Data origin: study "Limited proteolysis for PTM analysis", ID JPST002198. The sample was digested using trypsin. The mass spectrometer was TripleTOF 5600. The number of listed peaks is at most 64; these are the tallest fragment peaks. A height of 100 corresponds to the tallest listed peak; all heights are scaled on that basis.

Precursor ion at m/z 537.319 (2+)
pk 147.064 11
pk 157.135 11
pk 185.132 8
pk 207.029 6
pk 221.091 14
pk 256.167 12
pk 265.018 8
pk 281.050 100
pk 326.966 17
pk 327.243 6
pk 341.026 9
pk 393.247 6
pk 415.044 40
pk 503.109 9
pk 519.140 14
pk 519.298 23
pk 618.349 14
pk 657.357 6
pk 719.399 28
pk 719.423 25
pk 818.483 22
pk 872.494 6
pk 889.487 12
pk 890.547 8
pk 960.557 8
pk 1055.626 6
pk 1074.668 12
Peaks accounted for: 719.399 is y7 | 519.298 is y5 | 818.483 is y8 | 618.349 is y6 | 256.167 is b3 | 157.135 is a2 | 185.132 is b2 | 960.557 is y10 | 872.494 is y9-NH3
Rank 1: IAAVTVTGSVR
Estimated probability: 99%
Modified residues: none; Theoretical neutral mass: 1072.6241 Da; Cleavages seen: 6 of 10; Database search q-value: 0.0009; Protein's organism: Escherichia coli